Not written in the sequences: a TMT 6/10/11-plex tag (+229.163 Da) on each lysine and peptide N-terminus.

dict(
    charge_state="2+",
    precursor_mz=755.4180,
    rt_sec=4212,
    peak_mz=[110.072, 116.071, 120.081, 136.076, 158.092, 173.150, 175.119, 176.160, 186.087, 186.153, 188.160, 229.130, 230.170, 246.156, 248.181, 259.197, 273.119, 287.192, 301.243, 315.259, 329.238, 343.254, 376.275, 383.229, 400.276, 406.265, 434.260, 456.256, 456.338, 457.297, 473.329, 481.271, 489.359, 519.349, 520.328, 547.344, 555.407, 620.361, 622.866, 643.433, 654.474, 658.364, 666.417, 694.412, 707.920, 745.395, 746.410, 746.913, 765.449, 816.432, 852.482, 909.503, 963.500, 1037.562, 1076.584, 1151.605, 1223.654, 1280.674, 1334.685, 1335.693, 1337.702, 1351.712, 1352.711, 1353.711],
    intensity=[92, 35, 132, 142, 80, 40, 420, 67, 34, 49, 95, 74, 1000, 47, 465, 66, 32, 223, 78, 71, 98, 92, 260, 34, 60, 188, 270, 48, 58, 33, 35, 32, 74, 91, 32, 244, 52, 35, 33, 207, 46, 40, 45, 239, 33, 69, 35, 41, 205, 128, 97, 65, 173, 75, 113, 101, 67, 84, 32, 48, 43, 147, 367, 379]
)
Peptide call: GFLFASGQNLAR
How sure: 99%
Modified residues: only the fixed ones | Molecular formula: C66[13C]4H109N18[15N]O18 | Explained intensity: 56% | Residues the ladder does not order: none
Identified fragments: 230.170 = whole tag, 175.119 = y1, 434.260 = b2, 547.344 = b3, 694.412 = b4, 287.192 = b1, 765.449 = b5, 406.265 = a2, 963.500 = y9, 120.081 = Imm-F, 816.432 = y8, 1076.584 = y10, 1151.605 = b9, 852.482 = b6, 519.349 = a3, 158.092 = y1-NH3, 1037.562 = b8, 229.130 = y2-NH3, 745.395 = y7, 1223.654 = y11, 259.197 = a1, 909.503 = b7, 456.256 = y4-NH3, 246.156 = y2, 666.417 = a4, 746.913 = prec-NH3++, 658.364 = y6, 746.410 = prec-H2O++, 186.087 = int. GQ, 273.119 = int. SGQ

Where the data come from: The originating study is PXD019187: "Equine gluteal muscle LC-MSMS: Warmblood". This one is from Equus caballus. Sample details: strain: Warmblood; material: gluteus medius muscle; mixed groups: myofibrillar myopathy and control horses in one TMT10 set; extract: RIPA buffer protein extract, tryptic peptides. Digestion of the proteins employed trypsin. The instrument used was Q Exactive HF.